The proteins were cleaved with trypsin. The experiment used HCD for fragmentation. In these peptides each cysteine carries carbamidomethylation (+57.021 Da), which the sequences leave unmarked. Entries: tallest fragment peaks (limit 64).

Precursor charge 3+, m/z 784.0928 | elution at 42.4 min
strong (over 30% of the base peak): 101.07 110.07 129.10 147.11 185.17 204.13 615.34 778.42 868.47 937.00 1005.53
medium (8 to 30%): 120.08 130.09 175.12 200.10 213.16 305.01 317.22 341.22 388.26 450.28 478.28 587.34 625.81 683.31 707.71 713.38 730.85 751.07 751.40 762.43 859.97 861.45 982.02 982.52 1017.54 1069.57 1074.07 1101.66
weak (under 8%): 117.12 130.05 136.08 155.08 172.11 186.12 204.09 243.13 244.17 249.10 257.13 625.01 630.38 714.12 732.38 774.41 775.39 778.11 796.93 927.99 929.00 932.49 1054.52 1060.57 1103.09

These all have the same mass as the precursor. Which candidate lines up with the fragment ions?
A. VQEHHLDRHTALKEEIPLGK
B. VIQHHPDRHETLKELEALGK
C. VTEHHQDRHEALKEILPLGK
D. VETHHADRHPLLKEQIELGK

B
Match counts for b and y ions: 5 for A, 19 for B, 5 for C and 5 for D.

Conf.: very high, 99%
Annotated peaks: Imm-Q 101.07 | Imm-H 110.07 | y(1)-H2O+ 129.10 | y(1)-NH3+ 130.09 | y(1)+ 147.11 | a(2)+ 185.17 | y(2)-H2O+ 186.12 | y(2)+ 204.13 | b(2)+ 213.16 | internal EL 243.13 | y(3)+ 317.22 | b(3)+ 341.22 | y(4)+ 388.26 | a(4)+ 450.28 | b(4)+ 478.28 | a(5)+ 587.34 | b(5)+ 615.34 | y(6)+ 630.38 | y(18)+++ 713.38 | b(12)++ 732.38 | y(19)+++ 751.07 | y(19)+++ M+1 751.40 | y(13)++ 762.43 | prec-NH3+++ 778.42 | y(15)-NH3++ 859.97 | y(15)++ 868.47 | y(16)-H2O++ 927.99 | y(16)++ 937.00 | b(16)++ 982.02 | b(16)++ M+1 982.52 | y(17)++ 1005.53 | b(17)++ 1017.54 | y(18)-H2O++ 1060.57 | y(18)++ 1069.57 | b(18)++ 1074.07 | y(10)+ 1101.66